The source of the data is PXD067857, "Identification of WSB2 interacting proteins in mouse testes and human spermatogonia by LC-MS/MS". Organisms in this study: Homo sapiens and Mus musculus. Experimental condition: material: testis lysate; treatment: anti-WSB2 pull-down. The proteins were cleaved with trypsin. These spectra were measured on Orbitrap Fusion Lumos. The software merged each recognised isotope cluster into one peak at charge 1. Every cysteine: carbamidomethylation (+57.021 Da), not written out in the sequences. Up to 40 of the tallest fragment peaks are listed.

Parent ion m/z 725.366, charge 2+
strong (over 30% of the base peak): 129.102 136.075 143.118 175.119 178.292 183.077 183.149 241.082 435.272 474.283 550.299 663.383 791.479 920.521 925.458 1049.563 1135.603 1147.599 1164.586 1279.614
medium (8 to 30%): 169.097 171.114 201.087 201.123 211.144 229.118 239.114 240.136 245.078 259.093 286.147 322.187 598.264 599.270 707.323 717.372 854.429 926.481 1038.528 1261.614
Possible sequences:
  GLDDEEKLDLFR, probability 99%
Mods: none; Cleavages seen: 10 of 11; Specificity: one end was not made by the enzyme; Order not fixed by the main ion series: G1-L2
Fragment assignments:
143.118: a2
171.114: b2
175.119: y1
201.123: internal LD-CO
229.118: internal LD
241.082: internal EE-H2O
245.078: internal DE
259.093: internal EE
322.187: y2
435.272: y3
550.299: y4
663.383: y5
791.479: y6
920.521: y7
1049.563: y8
1164.586: y9
1261.614: y10-H2O
1279.614: y10